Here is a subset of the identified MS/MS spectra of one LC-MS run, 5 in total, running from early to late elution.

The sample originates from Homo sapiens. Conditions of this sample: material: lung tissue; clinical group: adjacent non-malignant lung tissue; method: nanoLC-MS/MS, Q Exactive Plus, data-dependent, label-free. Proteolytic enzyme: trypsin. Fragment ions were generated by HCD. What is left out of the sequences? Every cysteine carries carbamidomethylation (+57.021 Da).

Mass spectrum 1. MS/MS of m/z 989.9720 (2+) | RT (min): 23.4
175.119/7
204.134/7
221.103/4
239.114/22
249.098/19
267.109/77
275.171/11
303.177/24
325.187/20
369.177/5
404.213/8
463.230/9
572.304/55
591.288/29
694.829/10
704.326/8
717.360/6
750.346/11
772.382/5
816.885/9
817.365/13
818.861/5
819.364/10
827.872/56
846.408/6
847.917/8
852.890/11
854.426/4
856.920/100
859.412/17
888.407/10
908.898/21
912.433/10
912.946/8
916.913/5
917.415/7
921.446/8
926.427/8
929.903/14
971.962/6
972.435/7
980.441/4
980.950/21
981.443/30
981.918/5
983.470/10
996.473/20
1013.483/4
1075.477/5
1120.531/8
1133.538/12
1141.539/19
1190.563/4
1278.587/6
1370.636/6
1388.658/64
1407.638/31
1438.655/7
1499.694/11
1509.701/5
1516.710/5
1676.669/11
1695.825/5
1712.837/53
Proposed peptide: HEPVQPSAHHSAEPAEAGK
Est. probability: 0.99
Alternatives: none found
Taxon: Homo sapiens
Residues whose order the peaks leave open: P3-V4, P6-A8, P14-A15
Peaks accounted for:
175.119/7 "n/a"
204.134/7 "y2"
221.103/4 "n/a"
239.114/22 "a2"
249.098/19 "b2-H2O"
267.109/77 "b2"
275.171/11 "y3"
303.177/24 "n/a"
325.187/20 "int PVQ"
369.177/5 "int AEPA"
404.213/8 "y4"
463.230/9 "b4"
572.304/55 "y6"
591.288/29 "b5"
694.829/10 "y14++"
704.326/8 "b13++"
717.360/6 "n/a"
750.346/11 "y15-NH3++"
772.382/5 "y8"
816.885/9 "n/a"
817.365/13 "n/a"
818.861/5 "n/a"
819.364/10 "n/a"
827.872/56 "n/a"
846.408/6 "b8"
847.917/8 "y17-H2O++"
852.890/11 "b16++"
854.426/4 "n/a"
856.920/100 "y17++"
859.412/17 "y9"
888.407/10 "b17++"
908.898/21 "n/a"
912.433/10 "y18-H2O++"
912.946/8 "n/a"
916.913/5 "b18++"
917.415/7 "b18++ isotope"
921.446/8 "y18++"
926.427/8 "n/a"
929.903/14 "n/a"
971.962/6 "n/a"
972.435/7 "n/a"
980.441/4 "n/a"
980.950/21 "n/a"
981.443/30 "n/a"
981.918/5 "n/a"
983.470/10 "b9"
996.473/20 "y10"
1013.483/4 "n/a"
1075.477/5 "n/a"
1120.531/8 "b10"
1133.538/12 "y11"
1141.539/19 "n/a"
1190.563/4 "n/a"
1278.587/6 "b12"
1370.636/6 "y14-H2O"
1388.658/64 "y14"
1407.638/31 "b13"
1438.655/7 "n/a"
1499.694/11 "y15-NH3"
1509.701/5 "n/a"
1516.710/5 "y15"
1676.669/11 "n/a"
1695.825/5 "n/a"
1712.837/53 "y17"

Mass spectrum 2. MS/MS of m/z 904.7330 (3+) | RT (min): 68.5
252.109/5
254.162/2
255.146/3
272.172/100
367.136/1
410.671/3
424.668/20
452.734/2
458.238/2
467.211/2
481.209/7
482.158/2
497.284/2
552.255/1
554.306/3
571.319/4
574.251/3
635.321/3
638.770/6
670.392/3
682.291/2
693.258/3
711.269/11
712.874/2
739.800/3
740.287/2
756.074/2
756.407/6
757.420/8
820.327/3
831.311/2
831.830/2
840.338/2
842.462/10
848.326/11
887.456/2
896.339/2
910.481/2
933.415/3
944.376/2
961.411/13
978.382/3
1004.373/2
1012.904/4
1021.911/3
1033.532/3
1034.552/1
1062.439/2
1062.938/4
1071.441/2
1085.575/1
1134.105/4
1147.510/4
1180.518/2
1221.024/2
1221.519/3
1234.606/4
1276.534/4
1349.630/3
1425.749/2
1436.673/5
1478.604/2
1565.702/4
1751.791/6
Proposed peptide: HNN[Deamidated]DTQHIWESDSNEFSVIADPR
Est. probability: 0.95
Alternatives: none found
Taxon: Homo sapiens
Residues whose order the peaks leave open: H1-N2, T5-Q6, S13-N14, E15-F16, A20-D21, P22-R23
Peaks accounted for:
252.109/5 "b2"
254.162/2 "y2-H2O"
255.146/3 "y2-NH3"
272.172/100 "y2"
367.136/1 "b3"
410.671/3 "n/a"
424.668/20 "b7++"
452.734/2 "n/a"
458.238/2 "y4"
467.211/2 "n/a"
481.209/7 "b8++"
482.158/2 "b4"
497.284/2 "n/a"
552.255/1 "n/a"
554.306/3 "n/a"
571.319/4 "y5"
574.251/3 "b9++"
635.321/3 "n/a"
638.770/6 "b10++"
670.392/3 "y6"
682.291/2 "b11++"
693.258/3 "b6-H2O"
711.269/11 "b6"
712.874/2 "n/a"
739.800/3 "b12++"
740.287/2 "n/a"
756.074/2 "n/a"
756.407/6 "n/a"
757.420/8 "y7"
820.327/3 "n/a"
831.311/2 "b7-NH3"
831.830/2 "b14-NH3++"
840.338/2 "b14++"
842.462/10 "n/a"
848.326/11 "b7"
887.456/2 "y8-NH3"
896.339/2 "b15-NH3++"
910.481/2 "n/a"
933.415/3 "a8"
944.376/2 "b8-NH3"
961.411/13 "b8"
978.382/3 "b16++"
1004.373/2 "n/a"
1012.904/4 "b17-H2O++"
1021.911/3 "b17++"
1033.532/3 "y9"
1034.552/1 "n/a"
1062.439/2 "b18-H2O++"
1062.938/4 "b18-NH3++"
1071.441/2 "b18++"
1085.575/1 "n/a"
1134.105/4 "n/a"
1147.510/4 "n/a"
1180.518/2 "n/a"
1221.024/2 "b21++"
1221.519/3 "b21++ isotope"
1234.606/4 "y11"
1276.534/4 "b10"
1349.630/3 "y12"
1425.749/2 "n/a"
1436.673/5 "y13"
1478.604/2 "b12"
1565.702/4 "y14"
1751.791/6 "y15"

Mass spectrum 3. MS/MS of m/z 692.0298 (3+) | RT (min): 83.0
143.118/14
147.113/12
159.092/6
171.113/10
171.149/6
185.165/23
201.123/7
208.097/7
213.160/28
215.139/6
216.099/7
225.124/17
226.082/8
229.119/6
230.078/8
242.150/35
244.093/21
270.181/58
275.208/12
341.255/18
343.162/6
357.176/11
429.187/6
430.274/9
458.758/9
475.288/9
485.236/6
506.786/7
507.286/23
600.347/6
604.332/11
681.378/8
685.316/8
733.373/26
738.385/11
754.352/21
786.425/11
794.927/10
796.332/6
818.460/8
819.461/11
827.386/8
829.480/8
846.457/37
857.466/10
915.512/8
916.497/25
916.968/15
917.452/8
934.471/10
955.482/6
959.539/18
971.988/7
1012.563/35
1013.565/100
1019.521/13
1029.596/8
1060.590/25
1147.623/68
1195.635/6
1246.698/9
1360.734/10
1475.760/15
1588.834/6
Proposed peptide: LQNELDNVSTLLEEAEKK with an M+1 precursor
Est. probability: 0.90
Alternatives: none found
Taxon: Homo sapiens
Residues whose order the peaks leave open: L1-Q2, N3-E4, A15-E16
Peaks accounted for:
143.118/14 "n/a"
147.113/12 "y1"
159.092/6 "n/a"
171.113/10 "n/a"
171.149/6 "n/a"
185.165/23 "n/a"
201.123/7 "n/a"
208.097/7 "n/a"
213.160/28 "n/a"
215.139/6 "n/a"
216.099/7 "n/a"
225.124/17 "b2-NH3"
226.082/8 "n/a"
229.119/6 "n/a"
230.078/8 "n/a"
242.150/35 "b2"
244.093/21 "n/a"
270.181/58 "n/a"
275.208/12 "y2"
341.255/18 "n/a"
343.162/6 "int LDN"
357.176/11 "int NEL"
429.187/6 "n/a"
430.274/9 "n/a"
458.758/9 "n/a"
475.288/9 "y4"
485.236/6 "b4"
506.786/7 "n/a"
507.286/23 "n/a"
600.347/6 "n/a"
604.332/11 "y5"
681.378/8 "n/a"
685.316/8 "n/a"
733.373/26 "y6"
738.385/11 "y13++"
754.352/21 "n/a"
786.425/11 "n/a"
794.927/10 "y14++"
796.332/6 "n/a"
818.460/8 "n/a"
819.461/11 "n/a"
827.386/8 "b7"
829.480/8 "n/a"
846.457/37 "y7"
857.466/10 "n/a"
915.512/8 "n/a"
916.497/25 "n/a"
916.968/15 "n/a"
917.452/8 "n/a"
934.471/10 "n/a"
955.482/6 "b17-NH3++"
959.539/18 "y8"
971.988/7 "y17-NH3++"
1012.563/35 "n/a"
1013.565/100 "n/a"
1019.521/13 "n/a"
1029.596/8 "n/a"
1060.590/25 "y9"
1147.623/68 "y10"
1195.635/6 "n/a"
1246.698/9 "y11"
1360.734/10 "y12"
1475.760/15 "y13"
1588.834/6 "y14"

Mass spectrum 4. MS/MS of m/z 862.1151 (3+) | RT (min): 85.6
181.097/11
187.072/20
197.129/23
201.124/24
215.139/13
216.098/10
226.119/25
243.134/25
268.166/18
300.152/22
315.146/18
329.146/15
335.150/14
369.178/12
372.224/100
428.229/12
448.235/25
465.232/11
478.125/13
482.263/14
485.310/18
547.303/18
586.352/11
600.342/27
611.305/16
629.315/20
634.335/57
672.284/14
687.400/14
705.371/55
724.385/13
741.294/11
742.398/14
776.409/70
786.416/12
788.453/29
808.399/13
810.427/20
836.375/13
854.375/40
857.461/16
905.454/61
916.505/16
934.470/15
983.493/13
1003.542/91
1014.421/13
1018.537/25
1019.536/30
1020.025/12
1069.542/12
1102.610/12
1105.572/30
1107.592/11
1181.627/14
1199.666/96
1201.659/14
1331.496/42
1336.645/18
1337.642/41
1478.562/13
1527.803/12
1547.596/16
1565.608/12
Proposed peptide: GELESILWQAEQPVSQTTTLPQK with an M+1 precursor
Est. probability: 0.90
Alternatives: none found
Taxon: Homo sapiens
Residues whose order the peaks leave open: G1-E2, E4-I6, W8-Q9, A10-Q12, P21-K23
Peaks accounted for:
181.097/11 "n/a"
187.072/20 "b2"
197.129/23 "n/a"
201.124/24 "n/a"
215.139/13 "n/a"
216.098/10 "n/a"
226.119/25 "n/a"
243.134/25 "n/a"
268.166/18 "n/a"
300.152/22 "b3"
315.146/18 "n/a"
329.146/15 "int QAE"
335.150/14 "n/a"
369.178/12 "n/a"
372.224/100 "y3"
428.229/12 "int LWQ"
448.235/25 "n/a"
465.232/11 "n/a"
478.125/13 "n/a"
482.263/14 "n/a"
485.310/18 "y4"
547.303/18 "n/a"
586.352/11 "y5"
600.342/27 "y11++"
611.305/16 "b6-H2O"
629.315/20 "b6"
634.335/57 "n/a"
672.284/14 "n/a"
687.400/14 "y6"
705.371/55 "n/a"
724.385/13 "b7-H2O"
741.294/11 "n/a"
742.398/14 "b7"
776.409/70 "n/a"
786.416/12 "n/a"
788.453/29 "y7"
808.399/13 "n/a"
810.427/20 "n/a"
836.375/13 "n/a"
854.375/40 "n/a"
857.461/16 "n/a"
905.454/61 "n/a"
916.505/16 "y8"
934.470/15 "n/a"
983.493/13 "n/a"
1003.542/91 "y9"
1014.421/13 "n/a"
1018.537/25 "n/a"
1019.536/30 "n/a"
1020.025/12 "n/a"
1069.542/12 "n/a"
1102.610/12 "y10"
1105.572/30 "n/a"
1107.592/11 "n/a"
1181.627/14 "n/a"
1199.666/96 "y11"
1201.659/14 "n/a"
1331.496/42 "n/a"
1336.645/18 "n/a"
1337.642/41 "n/a"
1478.562/13 "n/a"
1527.803/12 "y14"
1547.596/16 "n/a"
1565.608/12 "n/a"

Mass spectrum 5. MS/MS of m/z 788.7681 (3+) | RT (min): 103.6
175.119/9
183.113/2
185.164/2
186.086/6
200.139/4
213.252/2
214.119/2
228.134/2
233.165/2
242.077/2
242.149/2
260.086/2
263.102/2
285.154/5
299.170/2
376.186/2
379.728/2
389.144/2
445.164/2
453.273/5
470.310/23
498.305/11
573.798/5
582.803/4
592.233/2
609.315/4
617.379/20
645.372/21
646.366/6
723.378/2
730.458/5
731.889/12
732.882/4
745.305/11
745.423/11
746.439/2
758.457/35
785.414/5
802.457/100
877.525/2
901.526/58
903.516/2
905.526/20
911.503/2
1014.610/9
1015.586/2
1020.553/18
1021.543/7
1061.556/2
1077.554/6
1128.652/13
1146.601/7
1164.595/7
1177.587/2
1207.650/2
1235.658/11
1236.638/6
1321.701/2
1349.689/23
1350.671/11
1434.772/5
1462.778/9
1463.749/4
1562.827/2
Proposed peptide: RDILFLFDGSANLVGQFPVVR with an M+1 precursor
Est. probability: 0.90
Alternatives: none found
Taxon: Homo sapiens
Residues whose order the peaks leave open: R1-L4, G9-S10, G15-Q16, P18-V20
Peaks accounted for:
175.119/9 "y1"
183.113/2 "n/a"
185.164/2 "n/a"
186.086/6 "int AN"
200.139/4 "int NL-CO"
213.252/2 "n/a"
214.119/2 "n/a"
228.134/2 "int NL"
233.165/2 "n/a"
242.077/2 "int DGS-H2O"
242.149/2 "n/a"
260.086/2 "int DGS"
263.102/2 "int FD"
285.154/5 "int VGQ"
299.170/2 "int ANL"
376.186/2 "int LFD"
379.728/2 "b6++"
389.144/2 "n/a"
445.164/2 "n/a"
453.273/5 "b7++"
470.310/23 "y4"
498.305/11 "b4"
573.798/5 "b10-H2O++"
582.803/4 "b10++"
592.233/2 "n/a"
609.315/4 "b11-H2O++"
617.379/20 "y5"
645.372/21 "b5"
646.366/6 "n/a"
723.378/2 "b13-NH3++"
730.458/5 "a6"
731.889/12 "b13++"
732.882/4 "n/a"
745.305/11 "n/a"
745.423/11 "n/a"
746.439/2 "n/a"
758.457/35 "b6"
785.414/5 "n/a"
802.457/100 "y7"
877.525/2 "a7"
901.526/58 "y8"
903.516/2 "n/a"
905.526/20 "b7"
911.503/2 "n/a"
1014.610/9 "y9"
1015.586/2 "n/a"
1020.553/18 "b8"
1021.543/7 "n/a"
1061.556/2 "n/a"
1077.554/6 "n/a"
1128.652/13 "y10"
1146.601/7 "b10-H2O"
1164.595/7 "b10"
1177.587/2 "n/a"
1207.650/2 "a11"
1235.658/11 "b11"
1236.638/6 "n/a"
1321.701/2 "n/a"
1349.689/23 "b12"
1350.671/11 "n/a"
1434.772/5 "a13"
1462.778/9 "b13"
1463.749/4 "n/a"
1562.827/2 "n/a"